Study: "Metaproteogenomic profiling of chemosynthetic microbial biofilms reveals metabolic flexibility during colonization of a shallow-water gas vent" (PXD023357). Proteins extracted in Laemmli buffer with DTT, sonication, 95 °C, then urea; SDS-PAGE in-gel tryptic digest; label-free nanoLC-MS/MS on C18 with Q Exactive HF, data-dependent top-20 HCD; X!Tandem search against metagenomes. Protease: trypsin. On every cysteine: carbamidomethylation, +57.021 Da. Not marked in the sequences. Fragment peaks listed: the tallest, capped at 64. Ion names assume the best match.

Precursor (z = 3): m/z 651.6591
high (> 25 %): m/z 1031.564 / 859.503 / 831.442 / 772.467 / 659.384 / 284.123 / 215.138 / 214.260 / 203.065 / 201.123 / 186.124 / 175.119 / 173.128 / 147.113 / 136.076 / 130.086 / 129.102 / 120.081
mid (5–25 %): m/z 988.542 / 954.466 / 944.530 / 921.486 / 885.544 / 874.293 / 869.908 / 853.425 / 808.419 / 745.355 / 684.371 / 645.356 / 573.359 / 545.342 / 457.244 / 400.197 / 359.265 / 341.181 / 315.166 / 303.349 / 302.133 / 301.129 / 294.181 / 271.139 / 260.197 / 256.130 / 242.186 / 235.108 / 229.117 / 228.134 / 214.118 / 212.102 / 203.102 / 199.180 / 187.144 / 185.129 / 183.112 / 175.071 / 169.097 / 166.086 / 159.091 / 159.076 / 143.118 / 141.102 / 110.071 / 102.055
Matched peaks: immonium E 102.055, y1-H2O 129.102, y1-NH3 130.086, y1 147.113, immonium W 159.091, a2 175.071, b2 203.065, y2-H2O 242.186, y2 260.197, b3-H2O 284.123, b3 302.133, int(SIN) 315.166, y3 359.265, int(NWV) 400.197, y4 545.342, y5 659.384, y6 772.467, y7 859.503, y8 988.542
Plausible peptides:
1. DSVVM[Oxidation]TSGATESINWVIK	0.99
Mods: oxidation on M5
Elemental formula: C84H137N21O30S
Monoisotopic mass: 1951.9561 Da
Explained intensity: 32%
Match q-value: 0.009